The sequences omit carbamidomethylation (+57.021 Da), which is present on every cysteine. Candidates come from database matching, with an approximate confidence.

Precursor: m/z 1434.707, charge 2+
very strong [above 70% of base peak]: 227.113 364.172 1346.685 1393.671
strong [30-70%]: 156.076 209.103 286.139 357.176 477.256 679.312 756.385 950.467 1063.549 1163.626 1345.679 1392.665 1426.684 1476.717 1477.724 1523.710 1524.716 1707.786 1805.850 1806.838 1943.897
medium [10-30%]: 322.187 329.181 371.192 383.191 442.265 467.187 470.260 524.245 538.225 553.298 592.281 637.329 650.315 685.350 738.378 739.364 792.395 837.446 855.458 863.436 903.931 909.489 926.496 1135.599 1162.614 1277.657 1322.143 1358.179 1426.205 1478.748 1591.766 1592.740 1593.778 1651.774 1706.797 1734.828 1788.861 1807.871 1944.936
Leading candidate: VADALTNAVAHVDDMPNALSALSDLHAH (confident)
Modifications: none
Share of listed intensity explained: 76%
Backbone bonds with an ion: 22 of 27
From protein: Hemoglobin subunit alpha (HBA1, P69905)
Protein positions: 63-90
Observed mass: 2867.399 Da
Marked peaks:
y1	156.08
y2-H2O	209.10
y2	227.11
b3	286.14
internal-LHA	322.19
a4	329.18
b4	357.18
y3	364.17
internal-ADAL	371.19
a5	442.27
internal-HVDD	467.19
b5	470.26
y4	477.26
b6-H2O	553.30
y5	592.28
y6	679.31
b7	685.35
b8-H2O	738.38
b8-NH3	739.36
b8	756.39
y7	792.40
b9-H2O	837.45
b9	855.46
y8	863.44
b10	926.50
y9	950.47
b11	1063.55
b12	1162.61
b12 isotope	1163.63
b13	1277.66
y13	1345.68
y13 isotope	1346.69
b14	1392.67
b14 isotope	1393.67
y14	1476.72
y14 isotope	1477.72
b15	1523.71
b15 isotope	1524.72
y15	1591.77
b18	1805.85
b18 isotope	1806.84

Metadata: The sample comes from Homo sapiens. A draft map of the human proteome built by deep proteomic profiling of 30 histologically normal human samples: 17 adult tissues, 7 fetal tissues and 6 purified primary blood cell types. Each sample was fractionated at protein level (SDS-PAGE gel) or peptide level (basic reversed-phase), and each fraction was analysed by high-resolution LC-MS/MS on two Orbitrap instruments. Precursors were fragmented using HCD.